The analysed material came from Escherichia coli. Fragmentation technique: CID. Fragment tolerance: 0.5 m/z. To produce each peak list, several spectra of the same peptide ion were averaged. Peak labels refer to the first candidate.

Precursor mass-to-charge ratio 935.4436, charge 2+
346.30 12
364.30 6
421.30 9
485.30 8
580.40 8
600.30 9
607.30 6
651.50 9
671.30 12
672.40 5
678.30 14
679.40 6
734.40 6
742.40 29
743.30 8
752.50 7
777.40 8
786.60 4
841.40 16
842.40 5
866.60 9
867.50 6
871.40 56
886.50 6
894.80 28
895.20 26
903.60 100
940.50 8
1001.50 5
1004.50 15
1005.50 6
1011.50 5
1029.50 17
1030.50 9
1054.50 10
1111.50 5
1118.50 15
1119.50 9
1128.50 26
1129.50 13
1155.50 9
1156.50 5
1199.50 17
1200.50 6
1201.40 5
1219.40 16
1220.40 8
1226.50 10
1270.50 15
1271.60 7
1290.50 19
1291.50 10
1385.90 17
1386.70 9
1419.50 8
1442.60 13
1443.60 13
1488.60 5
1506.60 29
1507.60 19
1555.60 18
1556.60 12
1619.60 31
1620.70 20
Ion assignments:
346.30  b3-H2O+
364.30  b3+
485.30  y3+
580.40  b5+
600.30  y4+
651.50  b6+
671.30  y5+
672.40  y5+ M+1
734.40  b7-H2O+
742.40  y6+
743.30  y6+ M+1
752.50  b7+
841.40  y7+
842.40  y7+ M+1
866.60  b8+
867.50  b8+ M+1
1001.50  a9+
1004.50  y8+
1005.50  y8+ M+1
1011.50  b9-H2O+
1029.50  b9+
1030.50  b9+ M+1
1111.50  b10-NH3+
1118.50  y9+
1119.50  y9+ M+1
1128.50  b10+
1129.50  b10+ M+1
1199.50  b11+
1200.50  b11+ M+1
1219.40  y10+
1220.40  y10+ M+1
1270.50  b12+
1271.60  b12+ M+1
1290.50  y11+
1291.50  y11+ M+1
1419.50  y12+
1488.60  y13-H2O+
1506.60  y13+
1507.60  y13+ M+1
1619.60  y14+
1620.70  y14+ M+1
Best hit: HLISEATNYVAADYM[Oxidation]R (99%)
Modifications: oxidation on M15 | Calculated mass: 1868.8727 Da | Share of listed intensity explained: 55% | Bond coverage: 12 of 15 | Source protein: Chromosome partition protein MukB (mukB, P22523) | Protein positions: 261-276 | Order not shown by the fragments: H1-L2, Y14-R16